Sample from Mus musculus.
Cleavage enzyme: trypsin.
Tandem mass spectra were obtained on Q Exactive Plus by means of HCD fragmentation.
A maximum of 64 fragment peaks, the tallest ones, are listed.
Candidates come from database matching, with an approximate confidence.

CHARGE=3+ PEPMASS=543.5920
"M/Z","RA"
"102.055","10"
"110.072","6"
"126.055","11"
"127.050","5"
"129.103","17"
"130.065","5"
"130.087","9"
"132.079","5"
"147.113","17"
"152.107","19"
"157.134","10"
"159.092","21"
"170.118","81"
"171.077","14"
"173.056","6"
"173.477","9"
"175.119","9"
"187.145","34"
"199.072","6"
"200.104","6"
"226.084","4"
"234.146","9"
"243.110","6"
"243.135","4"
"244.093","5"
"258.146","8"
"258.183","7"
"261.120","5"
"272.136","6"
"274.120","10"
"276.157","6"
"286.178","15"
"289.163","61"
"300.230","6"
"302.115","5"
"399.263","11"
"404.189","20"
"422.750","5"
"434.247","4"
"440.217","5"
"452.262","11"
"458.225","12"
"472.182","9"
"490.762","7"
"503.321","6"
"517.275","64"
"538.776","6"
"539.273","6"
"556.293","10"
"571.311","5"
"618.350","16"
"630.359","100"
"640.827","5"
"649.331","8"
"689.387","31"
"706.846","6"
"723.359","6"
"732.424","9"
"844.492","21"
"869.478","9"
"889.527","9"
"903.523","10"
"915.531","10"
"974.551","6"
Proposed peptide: ESDWNQHK[hydroxyisobutyryl]ELEK
Conf.: 0.75
Ion assignments: a1 at 102.055; imm(H) at 110.072; y1-H2O at 129.103; y1-NH3 at 130.087; y1 at 147.113; imm(W) at 159.092; b2-H2O at 199.072; y2-H2O at 258.146; y2 at 276.157; y7-NH3 2+ at 490.762; y8 2+ at 556.293; y9-NH3 2+ at 640.827; y9 2+ at 649.331; y10 2+ at 706.846; y5 at 732.424; y6 at 869.478